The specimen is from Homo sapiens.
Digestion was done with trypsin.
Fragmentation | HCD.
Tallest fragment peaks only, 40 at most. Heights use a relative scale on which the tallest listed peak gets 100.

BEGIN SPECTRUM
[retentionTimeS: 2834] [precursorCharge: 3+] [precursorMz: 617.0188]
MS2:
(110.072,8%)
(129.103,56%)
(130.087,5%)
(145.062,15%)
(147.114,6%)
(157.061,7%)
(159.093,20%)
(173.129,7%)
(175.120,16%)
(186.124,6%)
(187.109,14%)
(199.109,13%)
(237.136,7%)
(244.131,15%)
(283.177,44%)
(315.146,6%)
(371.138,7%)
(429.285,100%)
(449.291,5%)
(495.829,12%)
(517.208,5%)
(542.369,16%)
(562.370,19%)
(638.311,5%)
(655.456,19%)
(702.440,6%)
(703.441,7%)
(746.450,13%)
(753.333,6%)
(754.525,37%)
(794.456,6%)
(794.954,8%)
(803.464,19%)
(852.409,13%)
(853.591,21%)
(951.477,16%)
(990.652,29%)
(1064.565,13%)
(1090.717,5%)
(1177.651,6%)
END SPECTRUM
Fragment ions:
m/z 110.072: Imm-H
m/z 129.103: y1-H2O+
m/z 130.087: y1-NH3+
m/z 145.062: b2+
m/z 147.114: y1+
m/z 159.093: Imm-W
m/z 186.124: int GK
m/z 237.136: int VH
m/z 244.131: b3+
m/z 283.177: int PGK
m/z 315.146: int WQ
m/z 429.285: y4+
m/z 449.291: int HVVL
m/z 495.829: y9++
m/z 517.208: int N(+0.98)SWQ
m/z 542.369: y5+
m/z 655.456: y6+
m/z 702.440: y12++
m/z 754.525: y7+
m/z 794.456: y14-H2O++
m/z 794.954: y14-NH3++
m/z 803.464: y14++
m/z 853.591: y8+
m/z 990.652: y9+
Possible sequences: {"SGVN(+0.98)SWQVHVVLLPGKK": "55%", "SGVNSWQ(+0.98)VHVVLLPGKK": "45%"}
From protein: Synaptotagmin-16 (SYT16, Q17RD7); Location: 383-399; Organism: Homo sapiens